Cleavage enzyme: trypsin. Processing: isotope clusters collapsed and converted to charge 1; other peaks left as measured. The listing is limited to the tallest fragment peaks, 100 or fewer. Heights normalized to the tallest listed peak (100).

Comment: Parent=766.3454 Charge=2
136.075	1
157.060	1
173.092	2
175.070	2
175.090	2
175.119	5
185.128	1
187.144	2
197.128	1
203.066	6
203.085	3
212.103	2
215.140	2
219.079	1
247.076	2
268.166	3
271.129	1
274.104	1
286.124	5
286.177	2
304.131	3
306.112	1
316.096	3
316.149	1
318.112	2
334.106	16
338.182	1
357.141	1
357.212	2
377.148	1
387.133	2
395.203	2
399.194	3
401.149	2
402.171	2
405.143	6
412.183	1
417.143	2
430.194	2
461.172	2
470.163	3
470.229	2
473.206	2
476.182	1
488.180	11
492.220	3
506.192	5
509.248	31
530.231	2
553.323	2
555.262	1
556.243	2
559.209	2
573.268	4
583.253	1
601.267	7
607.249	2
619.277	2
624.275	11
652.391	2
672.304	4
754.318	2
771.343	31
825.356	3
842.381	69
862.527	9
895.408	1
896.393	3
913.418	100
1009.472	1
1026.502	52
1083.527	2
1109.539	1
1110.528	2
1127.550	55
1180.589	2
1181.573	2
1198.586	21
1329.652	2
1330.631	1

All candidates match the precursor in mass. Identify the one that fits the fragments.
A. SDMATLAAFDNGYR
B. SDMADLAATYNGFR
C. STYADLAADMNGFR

Candidate A, SDMATLAAFDNGYR.

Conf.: 99%
Annotation: 913.418 y8, 842.381 y7, 1127.550 y10, 1026.502 y9, 771.343 y6, 509.248 y4, 1198.586 y11, 334.106 b3, 488.180 b5-H2O, 624.275 y5, 601.267 b6-H2O, 405.143 b4, 203.066 b2, 175.119 y1, 506.192 b5, 286.124 int(MAT-H2O), 672.304 b7-H2O, 492.220 y4-NH3, 896.393 y8-NH3, 268.166 int(ATL-H2O), 304.131 int(MAT), 825.356 y7-NH3, 316.096 b3-H2O, 203.085 int(MA), 187.144 int(TL-CO), 395.203 y3, 173.092 int(AT), 247.076 int(DM), 754.318 y6-NH3, 387.133 b4-H2O, 1110.528 y10-NH3, 286.177 int(ATL), 619.277 b6, 175.090 int(MA-CO), 175.070 a2, 607.249 y5-NH3, 318.112 int(DMA), 215.140 int(TL), 357.212 int(ATLA), 219.079 int(DM-CO), 1109.539 y10-H2O, 197.128 int(TL-H2O), 306.112 a3, 377.148 a4, 338.182 y2, 1009.472 y9-NH3, 185.128 int(LA), 895.408 y8-H2O, 136.075 immonium Y